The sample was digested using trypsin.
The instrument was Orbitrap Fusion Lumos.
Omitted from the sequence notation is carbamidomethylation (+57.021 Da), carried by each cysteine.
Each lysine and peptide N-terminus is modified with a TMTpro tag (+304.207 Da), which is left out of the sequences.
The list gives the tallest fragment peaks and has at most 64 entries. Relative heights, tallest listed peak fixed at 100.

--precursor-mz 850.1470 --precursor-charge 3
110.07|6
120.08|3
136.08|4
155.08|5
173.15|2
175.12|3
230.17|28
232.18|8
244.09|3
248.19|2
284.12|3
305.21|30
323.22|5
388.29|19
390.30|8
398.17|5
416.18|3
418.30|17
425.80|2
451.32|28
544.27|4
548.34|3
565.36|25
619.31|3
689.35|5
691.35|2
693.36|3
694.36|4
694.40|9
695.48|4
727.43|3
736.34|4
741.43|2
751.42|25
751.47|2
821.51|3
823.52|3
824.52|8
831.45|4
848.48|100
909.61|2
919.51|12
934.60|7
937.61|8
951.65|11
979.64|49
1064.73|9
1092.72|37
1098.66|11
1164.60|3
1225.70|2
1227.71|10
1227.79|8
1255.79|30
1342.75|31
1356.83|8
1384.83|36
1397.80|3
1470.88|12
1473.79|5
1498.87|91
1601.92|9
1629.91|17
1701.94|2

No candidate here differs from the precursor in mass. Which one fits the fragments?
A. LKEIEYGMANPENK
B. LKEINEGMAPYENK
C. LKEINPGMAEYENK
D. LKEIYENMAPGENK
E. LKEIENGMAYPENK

D, LKEIYENMAPGENK. Looking at matched b and y ions, we get 9 for A, 7 for B, 7 for C, 15 for D and 7 for E.

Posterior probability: 99%
Ions assigned: y5+ at 848.48, b7+ at 1498.87, b3+ at 979.64, b4+ at 1092.72, b6+ at 1384.83, tag ion at 305.21, b5+ at 1255.79, y1+ at 451.32, y4+ at 751.42, y2+ at 565.36, b1+ at 418.30, b8+ at 1629.91, y6+ at 919.51, a7+ at 1470.88, a3+ at 951.65, y3+ at 694.40, a8+ at 1601.92, a4+ at 1064.73, a1+ at 390.30, a6+ at 1356.83, a5+ at 1227.79, internal PG at 155.08, internal PGEN at 398.17, y5-NH3+ at 831.45, Y immonium at 136.08, internal PGE at 284.12, internal EN at 244.09, y2-NH3+ at 548.34, y8+ at 1164.60, b2++ at 425.80, b7-NH3++ at 741.43